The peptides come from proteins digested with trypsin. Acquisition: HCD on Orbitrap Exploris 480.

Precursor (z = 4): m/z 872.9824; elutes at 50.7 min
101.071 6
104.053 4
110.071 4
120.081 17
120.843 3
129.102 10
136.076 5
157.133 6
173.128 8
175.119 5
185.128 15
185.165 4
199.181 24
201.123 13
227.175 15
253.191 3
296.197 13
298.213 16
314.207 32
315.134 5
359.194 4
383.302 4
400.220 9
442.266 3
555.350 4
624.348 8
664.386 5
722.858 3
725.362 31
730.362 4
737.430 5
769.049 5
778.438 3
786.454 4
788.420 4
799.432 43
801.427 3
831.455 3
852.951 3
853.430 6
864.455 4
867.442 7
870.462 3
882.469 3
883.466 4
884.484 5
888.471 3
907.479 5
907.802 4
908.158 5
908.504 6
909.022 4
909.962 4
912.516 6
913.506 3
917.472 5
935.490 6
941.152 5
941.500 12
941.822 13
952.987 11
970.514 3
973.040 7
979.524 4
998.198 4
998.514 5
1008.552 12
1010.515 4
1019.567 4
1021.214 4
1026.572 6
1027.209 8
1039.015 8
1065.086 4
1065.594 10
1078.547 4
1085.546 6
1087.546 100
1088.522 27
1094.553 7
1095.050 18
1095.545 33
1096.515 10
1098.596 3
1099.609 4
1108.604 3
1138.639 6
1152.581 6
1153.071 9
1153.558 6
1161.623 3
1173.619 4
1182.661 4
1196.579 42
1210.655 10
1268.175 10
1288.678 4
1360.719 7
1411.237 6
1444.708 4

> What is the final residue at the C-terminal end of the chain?
Arginine [R].

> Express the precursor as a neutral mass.
Evaluating 4 × (m/z − 1.00728) gives 3487.900 Da.

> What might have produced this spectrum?
IALISGITGQDGSFLAEFLIDKGYEVHGILRR
Estimated probability: 0.99
Lower-ranked matches: n/a

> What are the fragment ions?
[(101.071, "immonium Q"), (110.071, "immonium H"), (120.081, "immonium F"), (136.076, "immonium Y"), (157.133, "a2"), (175.119, "y1"), (185.128, "b2"), (298.213, "b3"), (555.350, "b6"), (664.386, "y11++"), (778.438, "y13++"), (788.420, "y20+++"), (888.471, "y23+++"), (907.479, "y24+++"), (908.504, "y15++"), (941.152, "y25+++"), (973.040, "y16++"), (1008.552, "y17++"), (1065.086, "y18++"), (1065.594, "y18++ iso1"), (1108.604, "b12-H2O"), (1138.639, "y19++"), (1173.619, "y20-NH3++"), (1210.655, "y21++"), (1268.175, "y22++"), (1360.719, "b14"), (1411.237, "y25++")]

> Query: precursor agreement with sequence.
Referenced to the computed m/z of 872.9780, the error is +5.1 ppm.